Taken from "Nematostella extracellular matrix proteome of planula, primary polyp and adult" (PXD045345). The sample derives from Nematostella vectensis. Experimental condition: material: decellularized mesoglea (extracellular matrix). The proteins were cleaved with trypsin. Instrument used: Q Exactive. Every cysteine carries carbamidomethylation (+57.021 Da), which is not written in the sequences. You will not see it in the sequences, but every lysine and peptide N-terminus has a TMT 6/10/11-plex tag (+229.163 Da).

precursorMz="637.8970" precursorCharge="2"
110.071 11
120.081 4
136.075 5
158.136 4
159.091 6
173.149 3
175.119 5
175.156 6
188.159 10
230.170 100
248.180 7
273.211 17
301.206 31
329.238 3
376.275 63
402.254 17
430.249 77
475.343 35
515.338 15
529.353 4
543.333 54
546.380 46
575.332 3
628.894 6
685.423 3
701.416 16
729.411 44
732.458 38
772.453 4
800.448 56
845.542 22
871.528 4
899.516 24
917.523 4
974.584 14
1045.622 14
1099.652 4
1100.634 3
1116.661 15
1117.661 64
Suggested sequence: AELWAVK
Posterior probability: 0.99
Other contenders: -
PTMs: only the fixed ones
Theoretical neutral mass: 1273.7800 Da
Mass error: -0.4 ppm
Share of listed intensity explained: 80%
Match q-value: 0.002
Source protein: SCP domain-containing protein (NEMVEDRAFT_v1g110661, A7SA39)
Protein positions: 23-29
Species: Nematostella vectensis
Precursor neutral mass: 1273.779 Da
Assigned peaks:
159.091,Imm-W
230.170,whole tag
273.211,a1
301.206,b1
376.275,y1
402.254,a2
430.249,b2
475.343,y2
515.338,a3
529.353,y3-NH3
543.333,b3
546.380,y3
628.894,p-H2O 2+
701.416,a4
729.411,b4
732.458,y4
772.453,a5
800.448,b5
845.542,y5
871.528,a6
899.516,b6
974.584,y6